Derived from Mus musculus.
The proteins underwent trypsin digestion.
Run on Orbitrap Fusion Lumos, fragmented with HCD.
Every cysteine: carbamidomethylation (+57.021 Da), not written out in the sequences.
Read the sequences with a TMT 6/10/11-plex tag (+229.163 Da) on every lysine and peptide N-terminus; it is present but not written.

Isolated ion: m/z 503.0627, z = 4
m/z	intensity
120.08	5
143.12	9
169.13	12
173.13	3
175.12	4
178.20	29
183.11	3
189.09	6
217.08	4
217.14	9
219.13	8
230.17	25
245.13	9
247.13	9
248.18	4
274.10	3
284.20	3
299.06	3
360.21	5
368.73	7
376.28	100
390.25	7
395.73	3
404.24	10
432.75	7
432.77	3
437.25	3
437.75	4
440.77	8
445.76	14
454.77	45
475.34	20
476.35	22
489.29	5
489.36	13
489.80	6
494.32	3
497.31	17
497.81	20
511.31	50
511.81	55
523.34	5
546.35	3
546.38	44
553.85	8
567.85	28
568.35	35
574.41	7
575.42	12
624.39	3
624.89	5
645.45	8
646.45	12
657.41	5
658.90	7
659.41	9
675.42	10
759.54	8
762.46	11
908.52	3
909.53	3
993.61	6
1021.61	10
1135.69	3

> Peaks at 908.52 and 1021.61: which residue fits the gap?
Here the gap is 113.09, a match for leucine or isoleucine (L/I) with its residue mass of 113.08.

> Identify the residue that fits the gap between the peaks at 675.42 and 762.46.
Spacing 87.04 -> serine (S), residue mass 87.03.

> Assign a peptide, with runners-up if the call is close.
RVHNATLILSEGLK (high, 99%)

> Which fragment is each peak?
y1	376.28
b7++ iso1	511.81
b7++	511.31
b6++	454.77
y3	546.38
b8++ iso1	568.35
b8++	567.85
cleaved tag	230.17
b6-H2O++	445.76
y2	489.36
y5	762.46
y4	675.42
b5++	404.24
b7	1021.61
b10-H2O++ iso1	659.41
b10-H2O++	658.90
b4++	368.73
SE-CO internal	189.09
a7	993.61
b4-NH3++	360.21
y4-H2O	657.41
SE internal	217.08
SEG internal	274.10
b6 iso1	909.53
b5-NH3++	395.73
b9++	624.39
b6	908.52

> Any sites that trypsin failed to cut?
It contains 1, located after R1.